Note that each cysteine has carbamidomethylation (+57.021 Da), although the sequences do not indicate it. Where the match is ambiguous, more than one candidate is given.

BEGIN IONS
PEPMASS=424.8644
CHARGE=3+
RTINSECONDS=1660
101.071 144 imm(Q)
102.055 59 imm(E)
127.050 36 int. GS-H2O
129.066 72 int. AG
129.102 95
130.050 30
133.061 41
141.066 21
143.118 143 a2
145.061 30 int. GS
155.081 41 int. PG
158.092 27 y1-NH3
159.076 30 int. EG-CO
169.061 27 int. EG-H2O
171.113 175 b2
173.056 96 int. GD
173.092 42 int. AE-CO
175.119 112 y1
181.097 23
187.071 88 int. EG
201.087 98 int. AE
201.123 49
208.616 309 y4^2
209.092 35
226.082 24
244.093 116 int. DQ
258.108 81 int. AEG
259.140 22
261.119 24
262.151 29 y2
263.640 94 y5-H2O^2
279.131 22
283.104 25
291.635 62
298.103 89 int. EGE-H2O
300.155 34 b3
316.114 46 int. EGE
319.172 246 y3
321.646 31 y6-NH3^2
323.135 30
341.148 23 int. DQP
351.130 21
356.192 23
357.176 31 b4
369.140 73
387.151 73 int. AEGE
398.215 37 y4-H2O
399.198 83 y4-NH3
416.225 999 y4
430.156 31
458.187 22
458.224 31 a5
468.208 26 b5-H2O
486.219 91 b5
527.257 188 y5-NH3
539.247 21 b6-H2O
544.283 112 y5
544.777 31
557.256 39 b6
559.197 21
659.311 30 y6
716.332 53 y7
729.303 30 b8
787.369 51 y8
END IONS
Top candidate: VAEGEAGDQPGSR (99%)
PTMs: none; Monoisotopic mass: 1271.5742 Da; Share of listed intensity explained: 85%; Bonds covered: 11 of 12; Protein: Target of EGR1 protein 1 (Toe1, Q9D2E2); Protein positions: 385-397; Organism: Mus musculus; Measured neutral mass: 1271.571 Da; Residues whose order the peaks leave open: V1-A2

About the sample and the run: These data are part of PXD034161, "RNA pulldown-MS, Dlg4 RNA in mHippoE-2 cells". In terms of species, the sample is from Mus musculus. Digest: trypsin. Acquisition was done on Q Exactive HF.